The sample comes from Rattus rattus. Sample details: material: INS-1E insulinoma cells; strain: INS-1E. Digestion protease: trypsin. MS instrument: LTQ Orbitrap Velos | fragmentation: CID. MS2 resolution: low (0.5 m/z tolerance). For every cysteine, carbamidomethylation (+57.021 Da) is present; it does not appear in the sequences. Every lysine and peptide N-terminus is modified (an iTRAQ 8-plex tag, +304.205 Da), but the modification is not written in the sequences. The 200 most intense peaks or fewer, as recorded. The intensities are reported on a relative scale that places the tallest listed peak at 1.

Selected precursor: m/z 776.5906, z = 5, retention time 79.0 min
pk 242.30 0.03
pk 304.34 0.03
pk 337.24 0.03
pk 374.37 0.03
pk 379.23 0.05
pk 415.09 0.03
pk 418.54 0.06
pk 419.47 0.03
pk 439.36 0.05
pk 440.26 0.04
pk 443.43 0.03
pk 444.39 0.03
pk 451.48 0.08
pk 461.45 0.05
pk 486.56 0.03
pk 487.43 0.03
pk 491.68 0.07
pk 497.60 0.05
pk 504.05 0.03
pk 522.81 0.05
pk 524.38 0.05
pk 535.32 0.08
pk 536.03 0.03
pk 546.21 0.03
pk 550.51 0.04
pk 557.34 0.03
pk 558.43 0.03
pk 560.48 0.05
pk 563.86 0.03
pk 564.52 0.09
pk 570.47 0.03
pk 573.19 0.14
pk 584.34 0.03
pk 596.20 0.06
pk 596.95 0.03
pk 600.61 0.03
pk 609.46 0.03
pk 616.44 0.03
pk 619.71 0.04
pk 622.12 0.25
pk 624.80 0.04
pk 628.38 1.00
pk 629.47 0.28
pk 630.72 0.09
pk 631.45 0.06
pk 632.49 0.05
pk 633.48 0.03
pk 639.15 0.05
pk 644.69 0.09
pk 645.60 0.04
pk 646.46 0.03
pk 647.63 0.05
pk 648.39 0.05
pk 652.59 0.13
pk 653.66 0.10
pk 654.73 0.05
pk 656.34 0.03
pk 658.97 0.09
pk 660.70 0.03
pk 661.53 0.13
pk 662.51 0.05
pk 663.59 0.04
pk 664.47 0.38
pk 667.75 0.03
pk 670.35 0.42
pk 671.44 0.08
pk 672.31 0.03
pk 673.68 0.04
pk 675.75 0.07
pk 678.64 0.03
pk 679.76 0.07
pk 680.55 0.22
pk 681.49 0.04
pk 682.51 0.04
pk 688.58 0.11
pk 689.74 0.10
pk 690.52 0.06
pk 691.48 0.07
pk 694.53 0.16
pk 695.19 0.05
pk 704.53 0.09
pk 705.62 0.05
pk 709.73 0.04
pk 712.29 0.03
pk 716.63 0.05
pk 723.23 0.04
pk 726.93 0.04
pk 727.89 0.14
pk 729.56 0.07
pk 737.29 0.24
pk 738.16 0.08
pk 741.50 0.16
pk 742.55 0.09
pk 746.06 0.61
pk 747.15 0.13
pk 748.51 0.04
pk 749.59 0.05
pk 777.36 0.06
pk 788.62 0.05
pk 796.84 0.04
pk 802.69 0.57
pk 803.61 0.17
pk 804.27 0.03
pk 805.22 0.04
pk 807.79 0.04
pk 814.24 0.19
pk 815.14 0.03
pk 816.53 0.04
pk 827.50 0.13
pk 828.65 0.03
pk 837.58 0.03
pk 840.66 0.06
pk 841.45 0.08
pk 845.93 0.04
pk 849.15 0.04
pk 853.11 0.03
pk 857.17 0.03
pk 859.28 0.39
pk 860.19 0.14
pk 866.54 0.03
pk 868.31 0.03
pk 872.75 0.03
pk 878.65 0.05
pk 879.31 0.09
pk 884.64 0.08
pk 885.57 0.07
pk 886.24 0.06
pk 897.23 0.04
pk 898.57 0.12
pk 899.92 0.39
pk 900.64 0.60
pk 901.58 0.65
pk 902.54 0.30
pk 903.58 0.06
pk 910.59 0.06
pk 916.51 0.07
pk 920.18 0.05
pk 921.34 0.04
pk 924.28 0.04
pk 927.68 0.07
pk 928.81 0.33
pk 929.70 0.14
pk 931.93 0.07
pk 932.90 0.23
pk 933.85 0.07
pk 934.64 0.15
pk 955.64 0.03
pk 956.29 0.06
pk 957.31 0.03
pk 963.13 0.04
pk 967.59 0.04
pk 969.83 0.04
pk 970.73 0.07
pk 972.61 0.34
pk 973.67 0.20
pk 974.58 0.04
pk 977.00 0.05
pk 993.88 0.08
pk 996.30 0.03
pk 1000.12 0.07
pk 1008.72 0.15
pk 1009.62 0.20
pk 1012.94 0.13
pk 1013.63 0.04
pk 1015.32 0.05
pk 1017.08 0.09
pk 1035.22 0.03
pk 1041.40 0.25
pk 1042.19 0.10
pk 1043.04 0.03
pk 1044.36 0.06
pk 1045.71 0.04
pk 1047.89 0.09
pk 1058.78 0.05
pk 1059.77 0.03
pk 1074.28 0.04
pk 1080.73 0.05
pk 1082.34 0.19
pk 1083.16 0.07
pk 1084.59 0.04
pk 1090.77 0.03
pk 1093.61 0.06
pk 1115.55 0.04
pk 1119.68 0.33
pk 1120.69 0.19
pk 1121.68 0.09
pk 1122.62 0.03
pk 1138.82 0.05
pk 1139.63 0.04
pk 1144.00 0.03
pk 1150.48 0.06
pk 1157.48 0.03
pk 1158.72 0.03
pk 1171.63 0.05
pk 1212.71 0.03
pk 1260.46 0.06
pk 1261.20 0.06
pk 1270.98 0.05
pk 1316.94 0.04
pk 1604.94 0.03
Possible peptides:
* DHLPPPGEETLILM[+15.9949]CGPPPM[+15.9949]IQFACLPNLER, probability 90%
Mods: oxidation on M14 and oxidation on M20
Theoretical neutral mass: 3877.9182 Da
Mass error: -0.4 ppm
Matched intensity: 39%
Bonds covered: 15 of 30
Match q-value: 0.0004
From protein: NADH-cytochrome b5 reductase 3 (Cyb5r3, P20070)
Measured neutral mass: 3877.917 Da
Residues whose order the peaks leave open: D1-H2, P4-L11, P19-Q22, P27-L29, E30-R31
Ion assignments:
y5	628.38
y7	901.58
b11++	746.06
b12++	802.69
b3	670.35
y15++	899.92
b13++	859.28
y8	972.61
y16++	928.81
y9	1119.68
y7 iso1	902.54
y5 iso1	629.47
b16++	1041.40
b14++	932.90
y8 iso1	973.67
y9 iso1	1120.69
y18++	1082.34
y6	741.50
y17++	1008.72
b15++	1012.94
y6 iso1	742.55
b3 iso1	671.44
y2	304.34
y13	1604.94
b2	557.34